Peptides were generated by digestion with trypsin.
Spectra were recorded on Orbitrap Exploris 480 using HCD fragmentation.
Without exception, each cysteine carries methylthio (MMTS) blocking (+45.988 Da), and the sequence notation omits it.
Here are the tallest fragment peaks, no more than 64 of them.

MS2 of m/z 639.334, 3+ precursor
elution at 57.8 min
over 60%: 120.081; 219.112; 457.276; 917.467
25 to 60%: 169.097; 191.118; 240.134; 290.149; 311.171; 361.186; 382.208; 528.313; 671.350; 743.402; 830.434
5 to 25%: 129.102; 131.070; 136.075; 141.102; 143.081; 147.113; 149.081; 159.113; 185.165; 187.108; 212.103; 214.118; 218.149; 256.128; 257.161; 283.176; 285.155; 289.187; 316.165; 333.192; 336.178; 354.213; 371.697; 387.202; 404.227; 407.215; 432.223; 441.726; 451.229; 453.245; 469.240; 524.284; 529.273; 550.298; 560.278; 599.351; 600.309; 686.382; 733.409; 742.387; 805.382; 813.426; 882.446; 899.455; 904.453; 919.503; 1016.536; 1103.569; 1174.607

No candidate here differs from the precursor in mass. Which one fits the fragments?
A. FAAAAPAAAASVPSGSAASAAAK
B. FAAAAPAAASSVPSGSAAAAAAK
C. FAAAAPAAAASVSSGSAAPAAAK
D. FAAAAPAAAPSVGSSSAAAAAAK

The answer is C, FAAAAPAAAASVSSGSAAPAAAK.

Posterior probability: 0.99
Marked peaks: imm F = 120.08, y1-18 = 129.10, AP-28 internal = 141.10, AA internal = 143.08, y1 = 147.11, SV-28 internal = 159.11, AP internal = 169.10, SV internal = 187.11, a2 = 191.12, AAA internal = 214.12, y2 = 218.15, b2 = 219.11, AAP internal = 240.13, AAAA internal = 285.16, y3 = 289.19, b3 = 290.15, AAAP internal = 311.17, a4 = 333.19, b4 = 361.19, PAAAA internal = 382.21, a5 = 404.23, b5 = 432.22, y5 = 457.28, PAAAAS internal = 469.24, y6 = 528.31, b6 = 529.27, y7 = 599.35, b7 = 600.31, b8 = 671.35, y8 = 686.38, b9 = 742.39, y9 = 743.40, b10 = 813.43, y10 = 830.43, b11-18 = 882.45, y11-18 = 899.46, y11 = 917.47, y12 = 1016.54, y13 = 1103.57, y14 = 1174.61